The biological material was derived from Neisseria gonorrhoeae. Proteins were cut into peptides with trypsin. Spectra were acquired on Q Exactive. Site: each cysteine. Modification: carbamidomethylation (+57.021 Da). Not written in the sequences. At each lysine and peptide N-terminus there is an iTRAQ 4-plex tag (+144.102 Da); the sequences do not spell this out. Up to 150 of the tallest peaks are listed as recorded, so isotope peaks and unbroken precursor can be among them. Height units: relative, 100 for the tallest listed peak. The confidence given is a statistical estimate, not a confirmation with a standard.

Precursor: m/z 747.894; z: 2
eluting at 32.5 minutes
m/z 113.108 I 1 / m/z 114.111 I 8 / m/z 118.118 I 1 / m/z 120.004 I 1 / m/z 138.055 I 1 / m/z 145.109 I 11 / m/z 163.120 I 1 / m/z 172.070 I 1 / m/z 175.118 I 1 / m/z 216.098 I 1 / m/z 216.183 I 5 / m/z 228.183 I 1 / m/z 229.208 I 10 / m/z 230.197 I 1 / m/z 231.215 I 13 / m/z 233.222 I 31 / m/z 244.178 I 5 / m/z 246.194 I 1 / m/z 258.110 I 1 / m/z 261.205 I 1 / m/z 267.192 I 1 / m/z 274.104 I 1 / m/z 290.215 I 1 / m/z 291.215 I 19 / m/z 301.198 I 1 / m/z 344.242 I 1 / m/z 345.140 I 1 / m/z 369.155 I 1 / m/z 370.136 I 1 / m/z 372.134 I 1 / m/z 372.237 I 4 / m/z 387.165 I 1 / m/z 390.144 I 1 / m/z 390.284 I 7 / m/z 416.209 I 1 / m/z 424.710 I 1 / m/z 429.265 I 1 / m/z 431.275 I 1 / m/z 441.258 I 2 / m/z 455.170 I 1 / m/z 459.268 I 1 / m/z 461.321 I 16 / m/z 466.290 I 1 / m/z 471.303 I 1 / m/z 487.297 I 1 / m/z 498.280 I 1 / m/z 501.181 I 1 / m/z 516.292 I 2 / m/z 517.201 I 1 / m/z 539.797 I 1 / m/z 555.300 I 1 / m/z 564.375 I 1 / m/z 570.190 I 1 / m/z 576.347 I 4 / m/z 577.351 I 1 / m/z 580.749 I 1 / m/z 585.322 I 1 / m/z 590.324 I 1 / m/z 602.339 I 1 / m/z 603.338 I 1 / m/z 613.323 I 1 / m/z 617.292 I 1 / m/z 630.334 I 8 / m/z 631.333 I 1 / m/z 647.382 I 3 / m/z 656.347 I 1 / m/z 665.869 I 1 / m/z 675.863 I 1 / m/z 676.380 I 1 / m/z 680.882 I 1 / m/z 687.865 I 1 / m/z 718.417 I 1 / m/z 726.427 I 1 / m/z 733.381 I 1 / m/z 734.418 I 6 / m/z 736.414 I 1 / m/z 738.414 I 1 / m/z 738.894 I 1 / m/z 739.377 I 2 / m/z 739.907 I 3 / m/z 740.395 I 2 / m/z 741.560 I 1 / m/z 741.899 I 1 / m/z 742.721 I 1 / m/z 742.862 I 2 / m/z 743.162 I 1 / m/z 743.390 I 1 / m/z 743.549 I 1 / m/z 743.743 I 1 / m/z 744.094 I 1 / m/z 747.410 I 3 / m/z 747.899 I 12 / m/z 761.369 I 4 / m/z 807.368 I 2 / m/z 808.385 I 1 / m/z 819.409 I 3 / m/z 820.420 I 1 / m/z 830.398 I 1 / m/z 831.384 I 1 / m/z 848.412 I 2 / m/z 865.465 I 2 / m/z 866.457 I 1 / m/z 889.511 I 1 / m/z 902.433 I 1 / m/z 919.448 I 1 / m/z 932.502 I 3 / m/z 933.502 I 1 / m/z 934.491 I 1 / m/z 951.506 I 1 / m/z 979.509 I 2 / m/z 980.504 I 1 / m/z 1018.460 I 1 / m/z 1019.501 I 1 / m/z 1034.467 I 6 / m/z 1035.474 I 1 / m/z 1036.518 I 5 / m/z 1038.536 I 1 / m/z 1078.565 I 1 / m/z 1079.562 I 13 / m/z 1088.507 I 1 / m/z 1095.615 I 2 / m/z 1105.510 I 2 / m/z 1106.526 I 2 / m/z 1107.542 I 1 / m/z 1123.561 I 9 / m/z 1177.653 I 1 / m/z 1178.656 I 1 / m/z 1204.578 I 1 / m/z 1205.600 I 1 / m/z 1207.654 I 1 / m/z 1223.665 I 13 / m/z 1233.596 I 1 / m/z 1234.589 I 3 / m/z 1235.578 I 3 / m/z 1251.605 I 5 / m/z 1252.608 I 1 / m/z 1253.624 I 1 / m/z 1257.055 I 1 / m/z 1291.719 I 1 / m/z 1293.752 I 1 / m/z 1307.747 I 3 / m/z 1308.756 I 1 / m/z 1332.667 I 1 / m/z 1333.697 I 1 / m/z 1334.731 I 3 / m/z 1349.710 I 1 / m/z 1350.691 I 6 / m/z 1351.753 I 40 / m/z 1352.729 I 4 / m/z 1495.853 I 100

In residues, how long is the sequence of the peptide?
Length: 12 residues.

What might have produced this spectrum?
VQSGNMSADAVK - near certain, 99%

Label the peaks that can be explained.
114.111: tag reporter | 145.109: cleaved tag | 216.183: a1 | 244.178: b1 | 258.110: internal-ADA | 274.104: internal-SAD | 291.215: y1 | 344.242: a2 | 345.140: internal-SADA | 372.237: b2 | 387.165: internal-QSGN | 390.144: internal-SGNM | 390.284: y2 | 431.275: a3 | 441.258: b3-H2O | 459.268: b3 | 461.321: y3 | 498.280: b4-H2O | 516.292: b4 | 576.347: y4 | 577.351: y4 isotope | 602.339: a5 | 603.338: a5 isotope | 630.334: b5 | 631.333: b5 isotope | 647.382: y5 | 733.381: a6 | 734.418: y6 | 738.894: precursor-H2O++ | 739.377: precursor-NH3++ | 747.899: precursor++ | 761.369: b6 | 830.398: b7-H2O | 831.384: b7-NH3 | 848.412: b7 | 865.465: y7 | 919.448: b8 | 979.509: y8 | 980.504: y8 isotope | 1019.501: y9-NH3 | 1034.467: b9 | 1035.474: b9 isotope | 1036.518: y9 | 1105.510: b10 | 1123.561: y10 | 1204.578: b11 | 1233.596: y11-H2O | 1234.589: y11-NH3 | 1251.605: y11 | 1252.608: y11 isotope

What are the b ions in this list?
b1, b2, b3, b4, b5, b6, b7, b8, b9, b10 and b11.

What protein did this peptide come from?
Putative cell division protein FtsN (NCTC11421_00150, A0A378VUM2), residues 53 to 64; number of other genes with the same peptide: 1.

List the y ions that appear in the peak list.
y1, y2, y3, y4, y5, y6, y7, y8, y9, y10 and y11.

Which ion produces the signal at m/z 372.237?
The signal at m/z 372.237 corresponds to b2, namely the first 2 residues (VQ), charge 1+.